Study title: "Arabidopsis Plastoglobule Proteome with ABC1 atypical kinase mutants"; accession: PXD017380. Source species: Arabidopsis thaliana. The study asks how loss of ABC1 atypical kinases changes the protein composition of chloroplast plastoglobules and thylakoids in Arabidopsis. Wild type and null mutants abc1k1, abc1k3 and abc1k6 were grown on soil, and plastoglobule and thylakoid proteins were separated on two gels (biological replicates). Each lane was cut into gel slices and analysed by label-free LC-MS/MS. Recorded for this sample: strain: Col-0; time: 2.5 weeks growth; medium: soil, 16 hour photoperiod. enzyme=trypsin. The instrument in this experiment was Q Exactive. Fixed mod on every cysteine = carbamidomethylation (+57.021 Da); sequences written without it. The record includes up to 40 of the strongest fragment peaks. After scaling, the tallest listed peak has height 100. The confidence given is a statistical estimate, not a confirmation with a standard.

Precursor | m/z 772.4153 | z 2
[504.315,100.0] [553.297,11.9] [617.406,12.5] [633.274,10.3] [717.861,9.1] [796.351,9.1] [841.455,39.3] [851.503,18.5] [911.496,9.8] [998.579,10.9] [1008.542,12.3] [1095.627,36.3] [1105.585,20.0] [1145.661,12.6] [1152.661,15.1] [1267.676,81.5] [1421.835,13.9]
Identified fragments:
y4 504.315
y11 1267.676
y9 1095.627
y7 851.503
y10 1152.661
y5 617.406
y8 998.579
Possible peptides:
  IYDGPFSFIPFLK: 99%
Mods: none
Formula: C79H110N14O18
Monoisotopic mass: 1542.8123 Da
Error: +2.5 ppm
Intensity explained: 65%
Bond coverage: 7 of 12
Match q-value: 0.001
Precursor neutral mass: 1542.816 Da